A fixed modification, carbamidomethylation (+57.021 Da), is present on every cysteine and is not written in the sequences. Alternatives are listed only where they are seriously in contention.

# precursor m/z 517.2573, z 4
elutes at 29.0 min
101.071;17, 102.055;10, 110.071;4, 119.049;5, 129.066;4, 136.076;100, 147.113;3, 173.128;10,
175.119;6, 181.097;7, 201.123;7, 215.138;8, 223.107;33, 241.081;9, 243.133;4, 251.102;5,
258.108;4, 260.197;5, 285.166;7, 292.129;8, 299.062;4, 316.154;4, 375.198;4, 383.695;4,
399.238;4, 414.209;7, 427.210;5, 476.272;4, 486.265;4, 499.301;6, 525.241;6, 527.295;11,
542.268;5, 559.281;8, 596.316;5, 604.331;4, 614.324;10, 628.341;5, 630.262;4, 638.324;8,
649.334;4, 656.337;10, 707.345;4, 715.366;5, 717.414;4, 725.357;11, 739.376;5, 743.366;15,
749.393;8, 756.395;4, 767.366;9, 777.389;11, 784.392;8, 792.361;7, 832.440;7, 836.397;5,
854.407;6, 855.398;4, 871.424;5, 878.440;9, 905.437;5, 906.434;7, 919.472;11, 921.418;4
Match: RPDCTLVTVDHNVPTADR
Estimated confidence: 60%
Observed mass: 2065.000 Da
Labelled peaks:
- y1, 175.119
- y3++, 181.097
- y5, 559.281
- b5, 630.262
- y4-NH3++, 223.107
- immonium H, 110.071

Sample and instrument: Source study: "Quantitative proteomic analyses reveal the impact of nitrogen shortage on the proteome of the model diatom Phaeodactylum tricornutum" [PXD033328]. Sample origin: Phaeodactylum tricornutum. Experimental condition: strain: Pt1 CCMP2561; material: cells; time: 7 days. Protein digestion was performed with trypsin. Mass spectrometer Q Exactive HF, fragmentation HCD.